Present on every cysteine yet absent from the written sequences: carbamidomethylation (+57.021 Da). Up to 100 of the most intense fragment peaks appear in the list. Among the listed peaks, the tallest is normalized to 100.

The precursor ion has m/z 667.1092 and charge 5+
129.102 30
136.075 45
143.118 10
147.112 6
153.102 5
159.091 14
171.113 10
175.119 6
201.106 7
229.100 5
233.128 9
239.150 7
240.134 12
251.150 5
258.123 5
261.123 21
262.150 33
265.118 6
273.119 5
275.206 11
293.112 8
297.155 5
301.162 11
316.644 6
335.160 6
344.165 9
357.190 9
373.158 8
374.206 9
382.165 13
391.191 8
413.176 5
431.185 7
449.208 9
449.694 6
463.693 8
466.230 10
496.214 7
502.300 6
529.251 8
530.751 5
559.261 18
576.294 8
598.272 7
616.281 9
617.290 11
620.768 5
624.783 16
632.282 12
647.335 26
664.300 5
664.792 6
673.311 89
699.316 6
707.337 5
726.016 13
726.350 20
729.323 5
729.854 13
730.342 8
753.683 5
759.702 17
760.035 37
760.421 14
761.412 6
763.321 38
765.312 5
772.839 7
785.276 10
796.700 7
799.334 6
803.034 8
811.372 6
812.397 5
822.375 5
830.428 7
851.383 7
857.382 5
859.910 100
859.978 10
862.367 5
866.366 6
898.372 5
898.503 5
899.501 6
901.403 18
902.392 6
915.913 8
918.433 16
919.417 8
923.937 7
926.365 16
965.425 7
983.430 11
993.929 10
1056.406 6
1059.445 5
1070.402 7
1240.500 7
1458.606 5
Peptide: GSRPMSM[+15.9949]YETGSGQKPYLPMGEASRPEESR (prob. 0.80); alternatively GSRPM[+15.9949]SMYETGSGQKPYLPMGEASRPEESR (prob. 0.20)
Protein: ARF GTPase-activating protein GIT2 (GIT2, Q14161)
Location: 509-538
Peak assignments for the leading candidate:
- 859.910: y15 2+
- 673.311: y12 2+
- 136.075: imm Y
- 763.321: b7
- 760.035: y21 3+ isotope
- 262.150: y2
- 261.123: internal PY
- 726.350: y20 3+ isotope
- 559.261: y10 2+
- 759.702: y21 3+
- 624.783: y11 2+
- 726.016: y20 3+
- 729.854: y13 2+
- 382.165: b7 2+
- 301.162: b3
- 617.290: y5
- 466.230: y8 2+
- 616.281: b6
- 449.208: y12 3+
- 233.128: internal PY-CO
- 374.206: internal PYL
- 293.112: internal YE
- 373.158: b7-H2O 2+
- 529.251: b5
- 463.693: b8 2+
- 391.191: y3
- 201.106: internal PM-CO
- 598.272: b6-H2O
- 851.383: y15-NH3 2+
- 664.792: y12-NH3 2+
- 811.372: y14 2+
- 175.119: y1
- 502.300: internal KPYL
- 265.118: internal YE-CO
- 664.300: y12-H2O 2+
- 530.751: y9 2+
- 273.119: internal SGQ
- 229.100: internal PM

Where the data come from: Sample from Homo sapiens. Sample conditions: clinical group: histologically normal; time: adult; material: CD8+ T cells; extract: basic reversed-phase peptide fractionation; method: basic reversed-phase fractionation, LTQ Orbitrap Elite; fraction: 11. Protease used: trypsin. Fragmentation was done with HCD.